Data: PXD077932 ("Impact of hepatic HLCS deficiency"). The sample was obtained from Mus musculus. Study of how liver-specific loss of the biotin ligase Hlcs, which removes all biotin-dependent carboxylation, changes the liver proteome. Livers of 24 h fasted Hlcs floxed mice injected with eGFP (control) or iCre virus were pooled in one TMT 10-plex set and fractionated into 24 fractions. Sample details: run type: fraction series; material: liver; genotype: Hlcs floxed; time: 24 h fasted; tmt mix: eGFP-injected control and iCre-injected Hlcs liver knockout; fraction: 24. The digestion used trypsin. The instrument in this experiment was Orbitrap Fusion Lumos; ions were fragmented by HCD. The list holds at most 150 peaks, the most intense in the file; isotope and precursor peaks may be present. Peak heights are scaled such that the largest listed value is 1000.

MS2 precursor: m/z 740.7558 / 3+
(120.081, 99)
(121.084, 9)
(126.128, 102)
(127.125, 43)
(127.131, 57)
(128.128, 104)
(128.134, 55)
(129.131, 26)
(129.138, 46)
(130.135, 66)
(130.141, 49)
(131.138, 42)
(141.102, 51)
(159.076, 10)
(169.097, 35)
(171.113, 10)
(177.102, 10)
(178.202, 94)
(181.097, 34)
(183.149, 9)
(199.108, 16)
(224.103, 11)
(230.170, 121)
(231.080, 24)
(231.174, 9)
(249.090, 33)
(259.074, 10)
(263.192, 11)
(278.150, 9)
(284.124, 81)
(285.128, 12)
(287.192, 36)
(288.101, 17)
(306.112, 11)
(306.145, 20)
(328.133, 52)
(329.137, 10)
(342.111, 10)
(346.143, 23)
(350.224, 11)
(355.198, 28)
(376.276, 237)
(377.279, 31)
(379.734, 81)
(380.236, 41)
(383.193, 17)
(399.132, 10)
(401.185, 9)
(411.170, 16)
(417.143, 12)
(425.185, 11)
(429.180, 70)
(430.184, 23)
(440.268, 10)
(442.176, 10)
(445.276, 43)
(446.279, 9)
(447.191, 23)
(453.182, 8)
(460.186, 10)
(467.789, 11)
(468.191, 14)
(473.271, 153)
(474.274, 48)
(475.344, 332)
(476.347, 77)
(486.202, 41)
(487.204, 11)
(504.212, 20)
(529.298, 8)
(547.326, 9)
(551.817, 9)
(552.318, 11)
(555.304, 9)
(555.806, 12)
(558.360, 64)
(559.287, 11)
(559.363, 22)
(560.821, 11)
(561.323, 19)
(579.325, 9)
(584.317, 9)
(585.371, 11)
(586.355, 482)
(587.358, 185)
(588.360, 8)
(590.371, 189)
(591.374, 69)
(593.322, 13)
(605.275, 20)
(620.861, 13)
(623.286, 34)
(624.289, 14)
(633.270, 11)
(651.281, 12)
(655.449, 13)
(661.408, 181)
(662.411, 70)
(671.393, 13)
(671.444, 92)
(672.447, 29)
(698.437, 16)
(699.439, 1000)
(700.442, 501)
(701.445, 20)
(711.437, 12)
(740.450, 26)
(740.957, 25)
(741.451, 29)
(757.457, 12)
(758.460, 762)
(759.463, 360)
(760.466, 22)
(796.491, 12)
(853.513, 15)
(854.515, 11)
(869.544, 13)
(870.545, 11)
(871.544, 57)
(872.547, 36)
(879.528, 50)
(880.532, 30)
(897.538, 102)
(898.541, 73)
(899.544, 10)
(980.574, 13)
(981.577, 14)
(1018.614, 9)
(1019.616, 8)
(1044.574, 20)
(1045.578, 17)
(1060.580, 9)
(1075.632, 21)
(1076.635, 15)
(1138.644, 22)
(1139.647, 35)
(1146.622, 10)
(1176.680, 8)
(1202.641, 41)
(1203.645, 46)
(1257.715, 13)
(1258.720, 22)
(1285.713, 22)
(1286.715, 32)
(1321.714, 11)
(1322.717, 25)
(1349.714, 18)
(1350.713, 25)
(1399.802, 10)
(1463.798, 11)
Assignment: [TMT6plex]-GWLLPTM[Oxidation]TGFLPADVK[TMT6plex]
Estimated confidence: confident, 99%
Modified residues: a TMT 6/10/11-plex tag on the N-terminus, oxidation on M7 and a TMT 6/10/11-plex tag on K16; Calculated mass: 2219.2430 Da; Error: +1.2 ppm; Intensity explained: 88%; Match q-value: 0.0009; Protein: Carboxylesterase 1F (Ces1f, Q91WU0); Position in protein: 355-370; Cleavage: one end was not made by the enzyme
Matched peaks: 120.08 is imm(F) | 121.08 is imm(F) M+1 | 126.13 is tag reporter | 127.13 is tag reporter | 127.13 is tag reporter | 128.13 is tag reporter | 128.13 is tag reporter | 129.13 is tag reporter | 129.14 is tag reporter | 130.14 is tag reporter | 130.14 is tag reporter | 131.14 is tag reporter | 141.10 is internal-PA-CO | 159.08 is internal-TG | 169.10 is internal-PA | 171.11 is internal-PT-CO | 181.10 is internal-PT-H2O | 199.11 is internal-PT | 230.17 is tag ion | 231.08 is internal-TM[Oxidation]-H2O | 231.17 is tag ion M+1 | 249.09 is internal-TM[Oxidation] | 284.12 is internal-PAD | 285.13 is internal-PAD M+1 | 287.19 is b(1)+ | 288.10 is internal-M[Oxidation]TG-H2O | 306.11 is internal-M[Oxidation]TG | 306.15 is internal-TGF | 328.13 is internal-PTM[Oxidation]-H2O | 329.14 is internal-PTM[Oxidation]-H2O M+1 | 346.14 is internal-PTM[Oxidation] | 376.28 is y(1)+ | 377.28 is y(1)+ M+1 | 379.73 is y(5)++ | 380.24 is y(5)++ M+1 | 383.19 is internal-PADV | 445.28 is a(2)+ | 446.28 is a(2)+ M+1 | 447.19 is internal-PTM[Oxidation]T | 453.18 is internal-M[Oxidation]TGF | 473.27 is b(2)+ | 474.27 is b(2)+ M+1 | 475.34 is y(2)+ | 476.35 is y(2)+ M+1 | 504.21 is internal-PTM[Oxidation]TG | 558.36 is a(3)+ | 559.36 is a(3)+ M+1 | 586.36 is b(3)+ | 587.36 is b(3)+ M+1 | 588.36 is b(3)+ M+2 | 590.37 is y(3)+ | 591.37 is y(3)+ M+1 | 651.28 is internal-PTM[Oxidation]TGF | 661.41 is y(4)+ | 662.41 is y(4)+ M+1 | 671.44 is a(4)+ | 672.45 is a(4)+ M+1 | 699.44 is b(4)+ | 700.44 is b(4)+ M+1 | 701.45 is b(4)+ M+2 | 758.46 is y(5)+ | 759.46 is y(5)+ M+1 | 760.47 is y(5)+ M+2 | 796.49 is b(5)+ | 869.54 is a(6)+ | 870.55 is a(6)+ M+1 | 871.54 is y(6)+ | 872.55 is y(6)+ M+1 | 879.53 is b(6)-H2O+ | 880.53 is b(6)-H2O+ M+1 | 897.54 is b(6)+ | 898.54 is b(6)+ M+1 | 899.54 is b(6)+ M+2 | 980.57 is b(7)-CH4SO+ | 981.58 is b(7)-CH4SO+ M+1 | 1018.61 is y(7)+ | 1019.62 is y(7)+ M+1 | 1044.57 is b(7)+ | 1045.58 is b(7)+ M+1 | 1075.63 is y(8)+ | 1076.64 is y(8)+ M+1 | 1138.64 is b(9)-CH4SO+ | 1176.68 is y(9)+ | 1202.64 is b(9)+ | 1203.65 is b(9)+ M+1 | 1285.71 is b(10)-CH4SO+ | 1286.72 is b(10)-CH4SO+ M+1 | 1321.71 is a(10)+ | 1349.71 is b(10)+ | 1350.71 is b(10)+ M+1